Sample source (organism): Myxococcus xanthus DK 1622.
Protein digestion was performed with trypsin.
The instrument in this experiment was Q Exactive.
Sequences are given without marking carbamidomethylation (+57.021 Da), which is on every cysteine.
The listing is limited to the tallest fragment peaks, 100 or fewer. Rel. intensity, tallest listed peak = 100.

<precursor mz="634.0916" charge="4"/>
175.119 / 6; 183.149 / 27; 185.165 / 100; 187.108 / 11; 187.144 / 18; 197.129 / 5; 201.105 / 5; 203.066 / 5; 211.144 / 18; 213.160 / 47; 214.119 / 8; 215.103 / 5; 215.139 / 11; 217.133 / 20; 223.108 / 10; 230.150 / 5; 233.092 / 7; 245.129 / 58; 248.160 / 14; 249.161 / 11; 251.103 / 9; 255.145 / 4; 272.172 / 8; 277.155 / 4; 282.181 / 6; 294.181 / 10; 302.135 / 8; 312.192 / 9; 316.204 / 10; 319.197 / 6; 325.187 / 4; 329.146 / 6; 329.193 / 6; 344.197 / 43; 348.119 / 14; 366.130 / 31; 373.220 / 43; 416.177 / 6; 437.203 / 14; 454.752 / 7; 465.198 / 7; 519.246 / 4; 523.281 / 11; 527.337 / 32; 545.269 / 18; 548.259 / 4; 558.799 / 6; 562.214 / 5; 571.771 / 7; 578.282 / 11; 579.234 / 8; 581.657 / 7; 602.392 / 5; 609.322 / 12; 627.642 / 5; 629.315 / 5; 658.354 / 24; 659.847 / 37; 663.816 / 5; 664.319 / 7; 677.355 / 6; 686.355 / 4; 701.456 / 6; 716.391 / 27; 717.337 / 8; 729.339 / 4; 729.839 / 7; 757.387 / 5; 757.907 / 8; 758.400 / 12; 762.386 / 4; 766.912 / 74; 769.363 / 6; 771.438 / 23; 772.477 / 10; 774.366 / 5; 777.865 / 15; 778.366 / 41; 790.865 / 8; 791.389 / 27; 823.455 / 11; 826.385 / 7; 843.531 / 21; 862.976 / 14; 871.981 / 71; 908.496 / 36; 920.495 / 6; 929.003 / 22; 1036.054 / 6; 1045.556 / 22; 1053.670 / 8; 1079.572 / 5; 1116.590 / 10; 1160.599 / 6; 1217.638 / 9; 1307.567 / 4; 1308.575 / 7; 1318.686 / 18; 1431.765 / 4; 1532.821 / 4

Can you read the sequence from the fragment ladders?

In neutral form, the 4+ precursor at m/z 634.0916 has a mass of 2532.337 Da.

y ions, from the C-terminus, starting at water plus a proton (19.018):
y1 175.119: +156.101 = R
y2 272.172: +97.053 = P
y3 373.220: +101.048 = T
y5 545.269: +172.049 = possibly D + G (order not shown)
y6 658.354: +113.085 = L/I
y7 771.438: +113.084 = L/I
y8 908.496: +137.058 = H
y9 1045.556: +137.060 = H
y10 1116.590: +71.034 = A
y11 1217.638: +101.048 = T
y12 1318.686: +101.048 = T
y13 1431.765: +113.079 = L/I
y14 1532.821: +101.056 = T
Remaining mass between the last y ion and MH+: 1000.52 = an unread stretch

b series (read from the N-terminus; start 1.007, a proton):
b2 213.160: +212.153 = possibly L/I + V (order not shown)
b(n) 578.282: +365.122 = an unread stretch
b(n) 677.355: +99.073 = V
b(n) 791.389: +114.034 = N

Joining the ladders at b 791.389 and y 1532.821: 210.14 = possibly L/I + P (order not shown)

What the steps support is <212.153><365.122>VN<210.14>TLTTAHHLL<172.049>TPR; they leave the rest open. Leu and Ile weigh the same, so both are written L.

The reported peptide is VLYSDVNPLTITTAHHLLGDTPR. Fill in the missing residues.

212.153: VL, 212.152 by calculation
365.122: YSD, 365.122 by calculation
210.14: PL, 210.137 by calculation
172.049: GD, 172.048 by calculation
Calculated mass 2532.334 Da; observed 2532.337 Da.

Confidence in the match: high
Explained peaks: 185.165: a2 | 766.912: y14^2 | 871.981: y16^2 | 213.160: b2 | 373.220: y3 | 659.847: y12^2 | 908.496: y8 | 366.130: internal YSD | 716.391: y13^2 | 183.149: internal PL-CO | 791.389: b7 | 658.354: y6 | 771.438: y7 | 1045.556: y9 | 929.003: y17^2 | 545.269: y5 | 1318.686: y12 | 211.144: internal PL | 348.119: internal YSD-H2O | 862.976: y16-H2O^2 | 609.322: y11^2 | 758.400: y14-NH3^2 | 249.161: internal LY-CO | 187.108: internal DV-CO | 823.455: y15^2 | 523.281: y9^2 | 578.282: b5 | 1116.590: y10 | 223.108: internal YS-CO | 1217.638: y11 | 251.103: internal YS | 302.135: internal SDV | 214.119: internal VN | 272.172: y2 | 757.907: y14-H2O^2 | 465.198: internal YSDV | 581.657: y16^3 | 454.752: y8^2 | 233.092: internal YS-H2O | 175.119: y1 | 677.355: b6 | 416.177: internal SDVN | 920.495: y17-NH3^2 | 329.146: internal DVN | 558.799: y10^2 | 1036.054: y19^2 | 203.066: internal SD | 774.366: b7-NH3 | 1079.572: y20^2 | 215.103: internal DV | 277.155: internal LY | 255.145: y2-NH3 | 325.187: internal NPL | 1532.821: y14 | 1431.765: y13
Likely interfering peptide: LTPLAAVSVGIVK, charge 2, m/z 634.40; its peaks: 215.139: b2 | 312.192: b3 | 602.392: y6 | 701.456: y7 | 843.531: y9 | 1053.670: y11